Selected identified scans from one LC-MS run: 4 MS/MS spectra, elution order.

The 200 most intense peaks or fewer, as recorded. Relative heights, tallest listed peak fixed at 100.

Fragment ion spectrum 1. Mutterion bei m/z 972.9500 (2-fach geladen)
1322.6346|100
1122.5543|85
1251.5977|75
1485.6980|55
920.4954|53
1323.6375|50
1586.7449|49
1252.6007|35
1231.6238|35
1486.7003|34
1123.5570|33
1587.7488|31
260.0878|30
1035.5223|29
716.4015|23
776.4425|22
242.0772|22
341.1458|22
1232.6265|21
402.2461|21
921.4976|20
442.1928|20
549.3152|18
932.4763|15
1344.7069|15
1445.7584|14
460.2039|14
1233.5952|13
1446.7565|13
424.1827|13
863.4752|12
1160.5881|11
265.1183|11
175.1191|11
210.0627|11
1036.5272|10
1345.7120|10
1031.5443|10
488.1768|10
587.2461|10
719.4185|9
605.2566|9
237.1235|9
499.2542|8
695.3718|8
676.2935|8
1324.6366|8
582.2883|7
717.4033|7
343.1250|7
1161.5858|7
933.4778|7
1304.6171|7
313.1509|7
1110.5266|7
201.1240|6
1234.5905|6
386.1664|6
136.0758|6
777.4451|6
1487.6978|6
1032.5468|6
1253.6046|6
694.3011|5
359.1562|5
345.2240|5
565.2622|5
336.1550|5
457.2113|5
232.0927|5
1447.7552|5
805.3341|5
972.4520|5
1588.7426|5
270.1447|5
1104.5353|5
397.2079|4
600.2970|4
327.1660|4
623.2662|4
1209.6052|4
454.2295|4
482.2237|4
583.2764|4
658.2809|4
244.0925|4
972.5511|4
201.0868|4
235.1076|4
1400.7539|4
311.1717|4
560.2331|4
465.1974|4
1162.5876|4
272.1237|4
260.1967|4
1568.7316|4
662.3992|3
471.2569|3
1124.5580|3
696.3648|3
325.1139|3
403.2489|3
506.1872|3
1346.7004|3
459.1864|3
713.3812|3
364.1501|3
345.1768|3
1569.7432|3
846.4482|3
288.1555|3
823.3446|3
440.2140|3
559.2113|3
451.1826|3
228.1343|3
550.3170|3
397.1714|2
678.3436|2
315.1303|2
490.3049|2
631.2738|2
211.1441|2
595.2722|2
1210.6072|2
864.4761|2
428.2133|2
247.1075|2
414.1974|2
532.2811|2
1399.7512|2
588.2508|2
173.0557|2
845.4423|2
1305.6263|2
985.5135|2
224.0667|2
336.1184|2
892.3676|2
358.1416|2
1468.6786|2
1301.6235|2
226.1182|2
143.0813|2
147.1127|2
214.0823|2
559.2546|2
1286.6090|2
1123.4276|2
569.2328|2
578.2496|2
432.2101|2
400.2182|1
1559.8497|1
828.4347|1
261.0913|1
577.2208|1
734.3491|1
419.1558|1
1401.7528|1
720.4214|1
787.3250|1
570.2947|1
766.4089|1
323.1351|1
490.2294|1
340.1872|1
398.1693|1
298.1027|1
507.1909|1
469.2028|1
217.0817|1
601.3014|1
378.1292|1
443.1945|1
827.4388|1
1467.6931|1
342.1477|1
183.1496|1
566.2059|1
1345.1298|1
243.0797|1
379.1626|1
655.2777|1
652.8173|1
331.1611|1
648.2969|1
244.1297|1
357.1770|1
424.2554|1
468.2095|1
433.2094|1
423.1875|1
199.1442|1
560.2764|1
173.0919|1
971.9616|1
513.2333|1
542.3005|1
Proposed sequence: N[Deamidated]GSVTYAESN[Deamidated]GSGGLFGGLR
Match confidence: 99%
Close rivals: none
Molecular formula: C82H125N23O32; Intensity explained: 69%
Identified fragments: 136.0758 Y immonium, 173.0557 b_2, 173.0919 internal-AE-CO, 175.1191 y_1, 201.0868 internal-AE, 201.1240 internal-VT, 217.0817 internal-ES, 226.1182 internal-GSV-H2O, 228.1343 internal-GGL, 232.0927 a_3, 235.1076 internal-YA, 237.1235 internal-TY-CO, 242.0772 b_3-H2O, 243.0797 b_3-H2O M+1, 244.1297 internal-GSV, 247.1075 internal-TY-H2O, 260.0878 b_3, 261.0913 b_3 M+1, 265.1183 internal-TY, 270.1447 internal-SVT-H2O, 288.1555 internal-SVT, 331.1611 a_4, 336.1550 internal-TYA, 341.1458 b_4-H2O, 342.1477 b_4-H2O M+1, 345.1768 internal-GSVT, 345.2240 y_3, 359.1562 b_4, 364.1501 internal-YAE, 402.2461 y_4, 403.2489 y_4 M+1, 432.2101 a_5, 442.1928 b_5-H2O, 443.1945 b_5-H2O M+1, 451.1826 internal-YAES, 460.2039 b_5, 465.1974 internal-TYAE, 549.3152 y_5, 550.3170 y_5 M+1, 595.2722 a_6, 605.2566 b_6-H2O, 623.2662 b_6, 652.8173 y_14-H2O 2+, 662.3992 y_6, 676.2935 b_7-H2O, 694.3011 b_7, 719.4185 y_7, 720.4214 y_7 M+1, 734.3491 y_15-H2O 2+, 776.4425 y_8, 777.4451 y_8 M+1, 805.3341 b_8-H2O, 823.3446 b_8, 846.4482 y_9-NH3, 863.4752 y_9, 864.4761 y_9 M+1, 892.3676 b_9-H2O, 920.4954 y_10, 921.4976 y_10 M+1, 1035.5223 y_11, 1036.5272 y_11 M+1, 1104.5353 y_12-H2O, 1122.5543 y_12, 1123.5570 y_12 M+1, 1124.5580 y_12 M+2, 1233.5952 y_13-H2O, 1234.5905 y_13-H2O M+1, 1251.5977 y_13, 1252.6007 y_13 M+1, 1253.6046 y_13 M+2, 1304.6171 y_14-H2O, 1305.6263 y_14-H2O M+1, 1322.6346 y_14, 1323.6375 y_14 M+1, 1324.6366 y_14 M+2, 1467.6931 y_15-H2O, 1468.6786 y_15-NH3, 1485.6980 y_15, 1486.7003 y_15 M+1, 1487.6978 y_15 M+2, 1568.7316 y_16-H2O, 1569.7432 y_16-H2O M+1, 1586.7449 y_16, 1587.7488 y_16 M+1, 1588.7426 y_16 M+2

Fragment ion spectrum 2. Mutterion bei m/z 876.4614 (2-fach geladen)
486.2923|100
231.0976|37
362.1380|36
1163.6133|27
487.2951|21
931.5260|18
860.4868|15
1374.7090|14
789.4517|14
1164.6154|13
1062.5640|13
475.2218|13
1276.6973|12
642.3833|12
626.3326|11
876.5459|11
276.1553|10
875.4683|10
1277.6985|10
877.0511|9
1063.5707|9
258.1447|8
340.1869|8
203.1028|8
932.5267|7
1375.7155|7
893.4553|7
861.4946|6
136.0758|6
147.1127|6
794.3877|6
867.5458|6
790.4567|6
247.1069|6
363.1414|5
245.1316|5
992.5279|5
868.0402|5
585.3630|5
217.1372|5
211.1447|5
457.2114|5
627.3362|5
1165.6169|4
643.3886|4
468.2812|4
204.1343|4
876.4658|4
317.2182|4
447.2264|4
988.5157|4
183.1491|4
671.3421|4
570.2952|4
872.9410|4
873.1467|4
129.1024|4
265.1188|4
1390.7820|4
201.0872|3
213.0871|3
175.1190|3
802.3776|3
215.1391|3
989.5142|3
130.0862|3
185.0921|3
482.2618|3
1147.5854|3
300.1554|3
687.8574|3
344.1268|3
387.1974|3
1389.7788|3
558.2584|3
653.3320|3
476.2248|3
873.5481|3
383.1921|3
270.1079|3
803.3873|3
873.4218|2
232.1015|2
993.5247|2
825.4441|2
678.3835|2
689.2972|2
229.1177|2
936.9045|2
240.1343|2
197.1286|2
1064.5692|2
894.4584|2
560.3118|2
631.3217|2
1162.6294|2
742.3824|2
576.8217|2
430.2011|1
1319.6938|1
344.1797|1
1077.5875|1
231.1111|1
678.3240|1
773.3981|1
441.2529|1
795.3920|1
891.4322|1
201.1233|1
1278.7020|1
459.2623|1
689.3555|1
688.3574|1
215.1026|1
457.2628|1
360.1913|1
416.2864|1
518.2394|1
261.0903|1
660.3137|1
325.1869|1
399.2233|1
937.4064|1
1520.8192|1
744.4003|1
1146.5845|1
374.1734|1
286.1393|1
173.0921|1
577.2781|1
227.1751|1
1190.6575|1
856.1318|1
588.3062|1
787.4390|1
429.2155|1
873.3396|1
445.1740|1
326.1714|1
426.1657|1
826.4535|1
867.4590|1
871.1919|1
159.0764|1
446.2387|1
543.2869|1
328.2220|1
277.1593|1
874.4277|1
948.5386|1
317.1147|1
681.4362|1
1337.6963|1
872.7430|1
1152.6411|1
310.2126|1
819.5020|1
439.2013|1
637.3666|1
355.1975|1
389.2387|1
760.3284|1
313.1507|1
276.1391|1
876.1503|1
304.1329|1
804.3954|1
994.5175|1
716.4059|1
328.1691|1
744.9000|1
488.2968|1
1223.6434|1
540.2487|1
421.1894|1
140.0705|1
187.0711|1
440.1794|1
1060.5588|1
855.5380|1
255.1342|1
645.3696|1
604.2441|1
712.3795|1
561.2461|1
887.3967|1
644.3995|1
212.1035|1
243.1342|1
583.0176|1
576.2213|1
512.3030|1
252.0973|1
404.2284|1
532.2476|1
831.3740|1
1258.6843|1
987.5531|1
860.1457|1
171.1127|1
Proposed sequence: YTLPN[Deamidated]GLVVYLMPDR
Match confidence: 90%
Close rivals: none
Molecular formula: C81H126N18O23S; Intensity explained: 10%
Identified fragments: 136.0758 Y immonium, 175.1190 y_1, 247.1069 b_2-H2O, 265.1188 b_2, 360.1913 b_3-H2O, 387.1974 y_3, 447.2264 y_7 2+, 518.2394 y_4, 631.3217 y_5, 687.8574 y_12 2+, 688.3574 y_12 2+ M+1, 742.3824 b_7-H2O, 744.4003 y_13 2+, 744.9000 y_13 2+ M+1, 794.3877 y_6, 795.3920 y_6 M+1, 893.4553 y_7, 894.4584 y_7 M+1, 992.5279 y_8, 993.5247 y_8 M+1, 1162.6294 y_10, 1374.7090 y_12, 1375.7155 y_12 M+1

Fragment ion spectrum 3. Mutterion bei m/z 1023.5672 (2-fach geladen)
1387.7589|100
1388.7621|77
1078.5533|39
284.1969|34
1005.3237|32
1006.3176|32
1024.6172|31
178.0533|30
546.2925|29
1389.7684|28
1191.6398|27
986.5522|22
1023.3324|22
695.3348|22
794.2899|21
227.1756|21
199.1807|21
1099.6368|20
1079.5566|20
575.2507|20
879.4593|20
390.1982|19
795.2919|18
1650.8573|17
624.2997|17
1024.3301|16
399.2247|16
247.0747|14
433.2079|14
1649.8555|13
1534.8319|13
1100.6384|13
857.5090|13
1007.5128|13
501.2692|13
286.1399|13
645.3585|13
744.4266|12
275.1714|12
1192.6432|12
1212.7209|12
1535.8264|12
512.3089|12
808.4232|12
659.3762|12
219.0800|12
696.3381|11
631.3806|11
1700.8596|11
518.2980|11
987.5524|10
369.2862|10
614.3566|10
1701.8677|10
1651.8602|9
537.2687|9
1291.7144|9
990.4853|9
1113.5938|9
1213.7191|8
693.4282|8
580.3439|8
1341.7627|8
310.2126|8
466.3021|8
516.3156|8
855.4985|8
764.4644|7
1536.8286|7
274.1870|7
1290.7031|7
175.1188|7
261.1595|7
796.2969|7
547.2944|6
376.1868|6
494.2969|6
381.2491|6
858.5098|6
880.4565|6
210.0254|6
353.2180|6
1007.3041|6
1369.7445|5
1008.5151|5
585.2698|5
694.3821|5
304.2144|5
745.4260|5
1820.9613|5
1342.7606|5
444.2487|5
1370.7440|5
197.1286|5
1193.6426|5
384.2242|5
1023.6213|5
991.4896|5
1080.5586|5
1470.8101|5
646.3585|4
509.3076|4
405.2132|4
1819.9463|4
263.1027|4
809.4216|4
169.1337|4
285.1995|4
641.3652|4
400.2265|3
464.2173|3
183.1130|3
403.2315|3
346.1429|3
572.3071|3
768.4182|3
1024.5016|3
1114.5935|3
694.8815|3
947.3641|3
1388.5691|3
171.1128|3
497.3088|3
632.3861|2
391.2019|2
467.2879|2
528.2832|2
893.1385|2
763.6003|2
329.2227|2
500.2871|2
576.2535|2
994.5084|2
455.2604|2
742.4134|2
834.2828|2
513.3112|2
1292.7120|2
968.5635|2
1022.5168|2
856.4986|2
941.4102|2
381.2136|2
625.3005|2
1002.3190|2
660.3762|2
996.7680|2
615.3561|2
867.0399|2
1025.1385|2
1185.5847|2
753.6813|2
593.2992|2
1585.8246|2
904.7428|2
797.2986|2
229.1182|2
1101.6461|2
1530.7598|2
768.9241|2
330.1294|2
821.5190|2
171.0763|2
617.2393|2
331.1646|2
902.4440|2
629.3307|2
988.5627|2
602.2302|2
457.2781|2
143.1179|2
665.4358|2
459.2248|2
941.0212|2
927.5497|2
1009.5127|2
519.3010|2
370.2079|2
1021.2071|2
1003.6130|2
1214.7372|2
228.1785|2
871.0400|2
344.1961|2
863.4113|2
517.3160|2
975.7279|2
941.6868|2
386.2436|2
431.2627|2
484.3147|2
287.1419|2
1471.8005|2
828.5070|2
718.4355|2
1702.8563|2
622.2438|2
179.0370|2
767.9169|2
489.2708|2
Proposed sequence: LLGLDFPVIAQAIASFN[Deamidated]GAK
Match confidence: 99%
Close rivals: none
Molecular formula: C96H152N22O27; Intensity explained: 53%
Identified fragments: 143.1179 internal-LG-CO, 169.1337 internal-PV-CO, 171.1128 internal-LG, 197.1286 internal-PV, 199.1807 a_2, 227.1756 b_2, 228.1785 b_2 M+1, 229.1182 internal-LD, 263.1027 internal-DF, 275.1714 y_3, 284.1969 b_3, 285.1995 b_3 M+1, 286.1399 internal-GLD, 287.1419 internal-GLD M+1, 310.2126 internal-PVI, 344.1961 internal-FPV, 376.1868 internal-LDF, 381.2491 internal-PVIA, 384.2242 internal-IAQA, 390.1982 y_4, 391.2019 y_4 M+1, 399.2247 internal-LGLD, 400.2265 internal-LGLD M+1, 433.2079 internal-GLDF, 457.2781 internal-FPVI, 459.2248 internal-DFPV, 484.3147 a_5, 494.2969 b_5-H2O, 509.3076 internal-PVIAQ, 512.3089 b_5, 513.3112 b_5 M+1, 537.2687 y_5, 580.3439 internal-PVIAQA, 624.2997 y_6, 625.3005 y_6 M+1, 631.3806 a_6, 632.3861 a_6 M+1, 641.3652 b_6-H2O, 659.3762 b_6, 660.3762 b_6 M+1, 694.3821 y_14 2+, 694.8815 y_14 2+ M+1, 695.3348 y_7, 696.3381 y_7 M+1, 767.9169 y_15 2+, 768.4182 y_15 2+ M+1, 768.9241 y_15 2+ M+2, 808.4232 y_8, 809.4216 y_8 M+1, 855.4985 b_8, 856.4986 b_8 M+1, 879.4593 y_9, 880.4565 y_9 M+1, 990.4853 y_10-NH3, 991.4896 y_10-NH3 M+1, 1007.5128 y_10, 1008.5151 y_10 M+1, 1009.5127 y_10 M+2, 1078.5533 y_11, 1079.5566 y_11 M+1, 1080.5586 y_11 M+2, 1191.6398 y_12, 1192.6432 y_12 M+1, 1193.6426 y_12 M+2, 1290.7031 y_13, 1291.7144 y_13 M+1, 1292.7120 y_13 M+2, 1369.7445 y_14-H2O, 1370.7440 y_14-H2O M+1, 1387.7589 y_14, 1388.7621 y_14 M+1, 1389.7684 y_14 M+2, 1534.8319 y_15, 1535.8264 y_15 M+1, 1536.8286 y_15 M+2, 1649.8555 y_16, 1650.8573 y_16 M+1, 1651.8602 y_16 M+2, 1819.9463 y_18, 1820.9613 y_18 M+1

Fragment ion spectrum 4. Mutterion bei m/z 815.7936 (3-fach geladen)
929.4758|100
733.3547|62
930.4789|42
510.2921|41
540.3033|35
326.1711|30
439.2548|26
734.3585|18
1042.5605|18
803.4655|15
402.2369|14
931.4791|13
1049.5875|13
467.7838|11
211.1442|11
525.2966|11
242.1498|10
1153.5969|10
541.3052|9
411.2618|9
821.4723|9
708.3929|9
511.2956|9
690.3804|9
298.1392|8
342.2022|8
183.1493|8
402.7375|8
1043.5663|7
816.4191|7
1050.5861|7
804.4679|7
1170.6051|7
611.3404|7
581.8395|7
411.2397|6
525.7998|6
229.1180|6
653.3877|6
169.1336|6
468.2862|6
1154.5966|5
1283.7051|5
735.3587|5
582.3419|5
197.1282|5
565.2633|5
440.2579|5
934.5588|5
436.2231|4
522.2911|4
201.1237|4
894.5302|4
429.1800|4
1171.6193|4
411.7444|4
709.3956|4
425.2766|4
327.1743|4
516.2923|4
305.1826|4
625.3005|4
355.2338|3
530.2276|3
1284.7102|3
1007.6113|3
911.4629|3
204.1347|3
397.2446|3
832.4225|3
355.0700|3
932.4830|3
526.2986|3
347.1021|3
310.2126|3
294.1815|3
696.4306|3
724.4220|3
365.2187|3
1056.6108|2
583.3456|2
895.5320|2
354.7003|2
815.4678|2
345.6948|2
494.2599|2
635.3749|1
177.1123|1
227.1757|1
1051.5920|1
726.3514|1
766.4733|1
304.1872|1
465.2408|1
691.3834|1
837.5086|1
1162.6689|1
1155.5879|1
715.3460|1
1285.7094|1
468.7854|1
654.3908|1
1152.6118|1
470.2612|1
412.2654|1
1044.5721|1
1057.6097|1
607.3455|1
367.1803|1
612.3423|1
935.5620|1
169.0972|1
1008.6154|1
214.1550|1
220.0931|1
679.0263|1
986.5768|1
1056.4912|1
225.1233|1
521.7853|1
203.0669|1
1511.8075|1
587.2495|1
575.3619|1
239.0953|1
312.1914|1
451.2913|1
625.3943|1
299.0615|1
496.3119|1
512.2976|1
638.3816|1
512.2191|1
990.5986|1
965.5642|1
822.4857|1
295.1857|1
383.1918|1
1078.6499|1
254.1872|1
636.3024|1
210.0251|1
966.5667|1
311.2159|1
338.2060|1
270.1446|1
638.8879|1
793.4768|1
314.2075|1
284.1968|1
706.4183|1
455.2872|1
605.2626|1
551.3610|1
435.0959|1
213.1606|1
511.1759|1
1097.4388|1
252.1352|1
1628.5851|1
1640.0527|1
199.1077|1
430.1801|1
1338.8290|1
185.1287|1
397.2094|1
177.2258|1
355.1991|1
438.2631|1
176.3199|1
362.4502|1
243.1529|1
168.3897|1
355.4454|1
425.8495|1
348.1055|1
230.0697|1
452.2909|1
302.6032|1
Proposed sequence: [Delta:H(2)C(2)]-LADIAPTILDILQLPVPAEMTGK
Match confidence: 85%
Close rivals: none
Intensity explained: 78%
Identified fragments: 169.0972 internal-AP, 169.1336 internal-PV-CO, 183.1493 a_2, 185.1287 internal-IA, 197.1282 internal-PV, 199.1077 internal-PT, 201.1237 internal-DI-CO, 204.1347 y_2, 211.1442 b_2, 214.1550 internal-LQ-CO, 227.1757 internal-IL, 229.1180 internal-DI, 242.1498 internal-LQ, 243.1529 internal-LQ M+1, 252.1352 internal-APT-H2O, 270.1446 internal-APT, 294.1815 internal-PVP, 295.1857 internal-PVP M+1, 298.1392 internal-PAE, 305.1826 y_3, 310.2126 internal-LPV, 311.2159 internal-LPV M+1, 312.1914 internal-PTI, 326.1711 b_3, 327.1743 b_3 M+1, 342.2022 internal-ILD, 355.2338 internal-ILQ, 365.2187 internal-PVPA, 367.1803 y_7 2+, 397.2094 internal-DIAP, 411.2618 a_4, 412.2654 a_4 M+1, 425.2766 internal-PTIL, 429.1800 internal-PAEM, 430.1801 internal-PAEM M+1, 436.2231 y_4, 439.2548 b_4, 440.2579 b_4 M+1, 455.2872 internal-ILDI, 465.2408 y_9 2+, 470.2612 internal-DILQ, 494.2599 internal-PVPAE, 510.2921 b_5, 511.2956 b_5 M+1, 512.2976 b_5 M+2, 521.7853 y_10 2+, 530.2276 internal-PAEMT, 540.3033 internal-PTILD, 541.3052 internal-PTILD M+1, 565.2633 y_5, 587.2495 internal-PAEMTG, 607.3455 b_6, 625.3005 internal-PVPAEM, 636.3024 y_6, 653.3877 internal-PTILDI, 654.3908 internal-PTILDI M+1, 690.3804 b_7-H2O, 691.3834 b_7-H2O M+1, 708.3929 b_7, 709.3956 b_7 M+1, 715.3460 y_7-H2O, 733.3547 y_7, 734.3585 y_7 M+1, 735.3587 y_7 M+2, 793.4768 a_8, 803.4655 b_8-H2O, 804.4679 b_8-H2O M+1, 821.4723 b_8, 832.4225 y_8, 911.4629 y_9-H2O, 929.4758 y_9, 930.4789 y_9 M+1, 931.4791 y_9 M+2, 932.4830 y_9 M+3, 934.5588 b_9, 935.5620 b_9 M+1, 1042.5605 y_10, 1043.5663 y_10 M+1, 1044.5721 y_10 M+2, 1049.5875 b_10, 1050.5861 b_10 M+1, 1051.5920 b_10 M+2, 1152.6118 y_11-H2O, 1153.5969 y_11-NH3, 1154.5966 y_11-NH3 M+1, 1162.6689 b_11, 1170.6051 y_11, 1283.7051 y_12, 1284.7102 y_12 M+1, 1285.7094 y_12 M+2, 1511.8075 y_14

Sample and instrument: Sample source (organism): Synechocystis sp. PCC 6803 substr. GT-I. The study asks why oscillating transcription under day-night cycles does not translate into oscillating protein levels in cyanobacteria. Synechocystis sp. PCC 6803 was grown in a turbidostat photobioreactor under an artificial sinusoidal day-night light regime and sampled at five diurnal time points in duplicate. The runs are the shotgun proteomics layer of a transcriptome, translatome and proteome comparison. The protein sample was treated with trypsin for digestion. Acquired on Q Exactive HF with HCD.